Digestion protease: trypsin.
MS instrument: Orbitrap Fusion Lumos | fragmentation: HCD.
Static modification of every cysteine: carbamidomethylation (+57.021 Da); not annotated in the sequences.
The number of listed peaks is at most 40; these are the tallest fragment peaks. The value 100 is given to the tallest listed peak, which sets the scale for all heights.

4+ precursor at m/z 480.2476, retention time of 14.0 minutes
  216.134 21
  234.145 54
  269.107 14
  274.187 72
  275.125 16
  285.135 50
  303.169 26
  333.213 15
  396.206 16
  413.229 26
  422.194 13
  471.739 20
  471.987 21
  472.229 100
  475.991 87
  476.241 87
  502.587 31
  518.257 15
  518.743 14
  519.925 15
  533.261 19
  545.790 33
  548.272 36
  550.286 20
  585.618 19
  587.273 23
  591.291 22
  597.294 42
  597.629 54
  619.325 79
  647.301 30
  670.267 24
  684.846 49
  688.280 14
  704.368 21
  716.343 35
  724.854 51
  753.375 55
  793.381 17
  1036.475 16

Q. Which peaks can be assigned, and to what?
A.
234.15  y2 +SK
333.21  y3 +V
545.79  y9^2
619.33  y10^2 +F
684.85  y11^2 +M
753.38  y12^2 +H
502.59  y12^3
548.27  y13^3 +H
597.29  y14^3 +F
413.23  b3 +KFH
550.29  b4 +H
724.85  b11^2
793.38  b12^2 +H
591.29  b14^3 +VS
216.13  y2-H2O
396.21  b3-NH3
533.26  b4-NH3
716.34  b11-NH3^2
475.99  p-NH3^4
269.11  internal HM
275.13  internal HH
285.14  internal FH
422.19  internal FHH
476.24  p-NH3^4 M+1
597.63  y14^3 M+1

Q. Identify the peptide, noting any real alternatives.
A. KFHHMFTERPHHVSK, probability 0.99